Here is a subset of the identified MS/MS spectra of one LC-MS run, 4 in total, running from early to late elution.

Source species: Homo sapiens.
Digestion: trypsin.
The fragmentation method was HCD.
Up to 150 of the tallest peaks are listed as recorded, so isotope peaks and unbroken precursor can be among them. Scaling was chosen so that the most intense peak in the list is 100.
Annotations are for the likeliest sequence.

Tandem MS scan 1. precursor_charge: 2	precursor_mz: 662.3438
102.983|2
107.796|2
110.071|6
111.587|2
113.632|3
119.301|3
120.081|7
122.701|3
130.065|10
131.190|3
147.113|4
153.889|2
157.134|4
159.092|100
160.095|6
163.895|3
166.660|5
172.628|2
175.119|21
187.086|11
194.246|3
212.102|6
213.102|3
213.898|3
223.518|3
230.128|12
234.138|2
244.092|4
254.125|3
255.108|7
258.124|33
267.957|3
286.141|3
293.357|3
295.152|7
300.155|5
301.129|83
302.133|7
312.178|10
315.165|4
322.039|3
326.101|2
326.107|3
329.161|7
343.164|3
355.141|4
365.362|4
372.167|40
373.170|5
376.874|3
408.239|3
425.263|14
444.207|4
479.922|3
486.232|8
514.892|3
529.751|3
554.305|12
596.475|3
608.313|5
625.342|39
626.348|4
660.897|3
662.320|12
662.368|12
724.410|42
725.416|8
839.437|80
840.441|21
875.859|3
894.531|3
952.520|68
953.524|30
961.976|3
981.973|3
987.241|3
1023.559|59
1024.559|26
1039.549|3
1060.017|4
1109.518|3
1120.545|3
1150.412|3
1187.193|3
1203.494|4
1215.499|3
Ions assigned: y1 at 175.12 | y2 at 312.18 | y3 at 425.26 | y4 at 554.31 | y5 at 625.34 | y6 at 724.41 | y7 at 839.44 | y8 at 952.52 | y9 at 1023.56 | b2 at 301.13 | b3 at 372.17 | y2-17 at 295.15 | y3-17 at 408.24 | y5-17 at 608.31 | internal WA-28 at 230.13 | internal WA at 258.12 | internal DVA at 286.14 | internal ALD at 300.16 | internal WALD at 486.23 | Imm-H at 110.07 | Imm-W at 159.09 | Imm-W 13C at 160.10 | b2 13C at 302.13 | b3 13C at 373.17 | y5 13C at 626.35 | y6 13C at 725.42 | y7 13C at 840.44 | y8 13C at 953.52 | y9 13C at 1024.56
Ranked matches: {"(+43.01)-AWALDVAELHR": 0.99}
Mods: carbamylation on the N-terminus
Theoretical neutral mass: 1322.6731 Da
Bond coverage: 9 of 10
Precursor neutral mass: 1322.673 Da
Order taken from the database: A1-W2

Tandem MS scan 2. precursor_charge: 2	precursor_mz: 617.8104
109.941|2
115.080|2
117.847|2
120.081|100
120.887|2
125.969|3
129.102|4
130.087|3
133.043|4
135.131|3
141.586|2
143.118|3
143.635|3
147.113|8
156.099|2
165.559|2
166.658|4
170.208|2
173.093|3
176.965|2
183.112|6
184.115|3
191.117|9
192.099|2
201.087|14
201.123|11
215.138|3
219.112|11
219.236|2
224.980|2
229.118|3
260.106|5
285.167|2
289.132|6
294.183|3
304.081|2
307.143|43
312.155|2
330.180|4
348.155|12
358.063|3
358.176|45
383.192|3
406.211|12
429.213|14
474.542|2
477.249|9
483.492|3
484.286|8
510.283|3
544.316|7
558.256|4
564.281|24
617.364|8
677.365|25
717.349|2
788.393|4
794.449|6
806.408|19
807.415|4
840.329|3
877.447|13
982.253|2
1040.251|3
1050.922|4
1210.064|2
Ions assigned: y1 at 147.11 | y2 at 307.14 | y3 at 406.21 | y4 at 477.25 | y5 at 564.28 | y6 at 677.37 | y7 at 806.41 | y8 at 877.45 | b3 at 358.18 | b4 at 429.21 | b5 at 558.26 | y1-18 at 129.10 | y1-17 at 130.09 | y2-18 at 289.13 | y7-18 at 788.39 | a2 at 183.11 | a3 at 330.18 | internal AE-28 at 173.09 | internal FA-28 at 191.12 | internal AE at 201.09 | internal LS at 201.12 | internal FA at 219.11 | internal VC(+57.02) at 260.11 | internal FAE at 348.16 | Imm-F at 120.08 | Imm-C(cam) at 133.04 | y7 13C at 807.42
Ranked matches: {"(-17.03)-QVFAELSAVC(+57.02)K": 0.99}
Mods: cyclisation to pyroglutamate on the N-terminus and carbamidomethylation on C10
Theoretical neutral mass: 1233.6064 Da
Bond coverage: 8 of 10
Precursor neutral mass: 1233.606 Da
Order taken from the database: Q1-F3

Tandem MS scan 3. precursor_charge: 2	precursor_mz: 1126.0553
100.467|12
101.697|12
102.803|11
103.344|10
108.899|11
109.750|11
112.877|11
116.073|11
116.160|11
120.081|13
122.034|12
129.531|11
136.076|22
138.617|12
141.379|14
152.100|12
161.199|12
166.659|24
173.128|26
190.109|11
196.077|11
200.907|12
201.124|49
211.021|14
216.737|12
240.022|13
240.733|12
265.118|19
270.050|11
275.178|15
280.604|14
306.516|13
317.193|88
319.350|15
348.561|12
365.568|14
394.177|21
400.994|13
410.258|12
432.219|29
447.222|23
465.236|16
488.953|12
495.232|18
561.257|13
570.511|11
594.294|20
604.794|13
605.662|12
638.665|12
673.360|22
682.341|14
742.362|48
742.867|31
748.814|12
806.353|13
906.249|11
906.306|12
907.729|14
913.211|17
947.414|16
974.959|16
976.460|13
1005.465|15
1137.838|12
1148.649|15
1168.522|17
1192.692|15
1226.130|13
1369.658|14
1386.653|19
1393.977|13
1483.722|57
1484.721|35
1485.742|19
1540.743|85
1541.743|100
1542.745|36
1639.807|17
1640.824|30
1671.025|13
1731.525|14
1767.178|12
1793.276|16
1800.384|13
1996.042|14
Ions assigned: y3 at 317.19 | y4 at 432.22 | y7 at 673.36 | y13 at 1386.65 | y14 at 1483.72 | y14^2+ at 742.36 | y15 at 1540.74 | y16 at 1639.81 | b2 at 201.12 | b4 at 465.24 | b4-18 at 447.22 | b5-18 at 594.29 | a2 at 173.13 | Imm-F at 120.08 | Imm-Y at 136.08 | y14^2+ 13C at 742.87 | y14 13C at 1484.72 | y15 13C at 1541.74 | y15 13C2 at 1542.75 | y16 13C at 1640.82
Ranked matches: {"TVYTFVGPPEC(+57.02)VVEGALN(+0.98)AAR": 0.90}
Mods: carbamidomethylation on C11 and deamidation on N18
Theoretical neutral mass: 2250.0991 Da
Bond coverage: 9 of 20
Precursor neutral mass: 2250.096 Da
Order taken from the database: T1-V2, Y3-T4, P9-E14, G15-L17, A19-R21

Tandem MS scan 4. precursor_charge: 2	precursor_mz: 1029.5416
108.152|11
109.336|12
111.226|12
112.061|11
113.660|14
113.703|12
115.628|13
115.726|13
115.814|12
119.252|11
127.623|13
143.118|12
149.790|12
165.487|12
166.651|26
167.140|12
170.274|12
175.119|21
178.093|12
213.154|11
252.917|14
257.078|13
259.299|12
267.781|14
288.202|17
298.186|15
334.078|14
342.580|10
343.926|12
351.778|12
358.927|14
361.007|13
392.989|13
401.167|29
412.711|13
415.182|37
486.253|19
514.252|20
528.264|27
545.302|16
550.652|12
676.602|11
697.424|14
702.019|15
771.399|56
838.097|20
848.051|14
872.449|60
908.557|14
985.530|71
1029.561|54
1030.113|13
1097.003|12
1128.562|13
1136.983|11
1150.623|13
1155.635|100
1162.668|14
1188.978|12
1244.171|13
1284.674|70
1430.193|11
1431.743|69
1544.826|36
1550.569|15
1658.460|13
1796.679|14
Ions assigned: y1 at 175.12 | y2 at 288.20 | y5 at 545.30 | y7 at 771.40 | y8 at 872.45 | y9 at 985.53 | y11 at 1155.64 | y12 at 1284.67 | y13 at 1431.74 | y14 at 1544.83 | b4 at 401.17 | b5 at 514.25 | a2 at 143.12 | a5 at 486.25 | internal ADDL at 415.18
Ranked matches: {"VADDLLFEGLLTPEGAQ(+0.98)IR": 0.99}
Mods: deamidation on Q17
Theoretical neutral mass: 2057.0681 Da
Bond coverage: 11 of 18
Precursor neutral mass: 2057.069 Da
Order taken from the database: V1-D4, G9-L10, P13-E14, G15-Q17